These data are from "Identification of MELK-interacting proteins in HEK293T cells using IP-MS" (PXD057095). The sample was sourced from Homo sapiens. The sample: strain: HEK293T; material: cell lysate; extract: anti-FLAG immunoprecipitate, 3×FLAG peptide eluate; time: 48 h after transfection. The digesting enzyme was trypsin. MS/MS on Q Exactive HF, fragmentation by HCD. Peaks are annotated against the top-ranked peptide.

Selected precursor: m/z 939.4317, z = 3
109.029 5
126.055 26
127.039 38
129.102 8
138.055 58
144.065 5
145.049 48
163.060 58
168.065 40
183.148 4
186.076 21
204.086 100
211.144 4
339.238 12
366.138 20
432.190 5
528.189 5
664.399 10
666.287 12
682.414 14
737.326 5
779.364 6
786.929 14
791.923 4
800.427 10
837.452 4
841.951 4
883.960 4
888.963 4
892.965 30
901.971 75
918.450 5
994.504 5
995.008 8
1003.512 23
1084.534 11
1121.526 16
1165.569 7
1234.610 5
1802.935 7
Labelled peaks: nothing assigned
Call: unknown
Neutral mass: 2815.273 Da